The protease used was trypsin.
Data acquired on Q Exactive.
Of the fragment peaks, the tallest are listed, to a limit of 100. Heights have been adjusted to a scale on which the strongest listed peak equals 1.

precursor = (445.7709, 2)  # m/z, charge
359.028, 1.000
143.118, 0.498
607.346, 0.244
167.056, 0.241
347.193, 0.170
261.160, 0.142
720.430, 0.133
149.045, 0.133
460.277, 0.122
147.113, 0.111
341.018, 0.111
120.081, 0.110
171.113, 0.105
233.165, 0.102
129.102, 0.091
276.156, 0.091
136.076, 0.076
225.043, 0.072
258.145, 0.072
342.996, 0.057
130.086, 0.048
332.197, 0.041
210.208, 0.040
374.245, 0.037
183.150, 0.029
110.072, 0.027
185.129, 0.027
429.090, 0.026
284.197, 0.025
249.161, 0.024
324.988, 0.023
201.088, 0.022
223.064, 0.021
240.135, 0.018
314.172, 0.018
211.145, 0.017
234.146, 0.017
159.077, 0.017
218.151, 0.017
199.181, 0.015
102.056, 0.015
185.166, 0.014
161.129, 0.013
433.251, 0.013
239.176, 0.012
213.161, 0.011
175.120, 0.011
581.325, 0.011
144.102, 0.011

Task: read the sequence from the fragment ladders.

At charge 2+, a precursor m/z of 445.7709 gives a neutral mass of 889.527 Da.

From a start of water plus a proton (19.018), the y ions read from the C-terminal end:
y1 147.113: +128.095 = K
y2 276.156: +129.043 = E
y3 347.193: +71.037 = A
y4 460.277: +113.084 = L/I
y5 607.346: +147.069 = F
y6 720.430: +113.084 = L/I
From: last y ion; to: whole peptide (MH+); difference: 170.10 = possibly A + V, or G + L/I

Reading from the N-terminal end, the b series starts at a proton (1.007):
b2 171.113: +170.106 = possibly A + V, or G + L/I
b3 284.197: +113.084 = L/I

Result: [gap 170.106]LFLAEK, incomplete where a mass is shown. Each L may be isoleucine.

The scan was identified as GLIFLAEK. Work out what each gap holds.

GL weighs 170.106, for the gap of 170.106.
Whole peptide: calculated 889.527 Da, measured 889.527.

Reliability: very high
Peak annotations: 147.11 (y1); 276.16 (y2); 347.19 (y3); 460.28 (y4); 607.35 (y5); 720.43 (y6); 171.11 (b2); 284.20 (b3); 129.10 (y1-H2O); 130.09 (y1-NH3); 258.15 (y2-H2O); 143.12 (a2); 185.13 (internal-LA); 201.09 (internal-AE); 233.17 (internal-IF-CO); 261.16 (internal-IF); 314.17 (internal-LAE); 332.20 (internal-FLA); 374.25 (internal-LIF); 102.06 (Imm-E); 120.08 (Imm-F)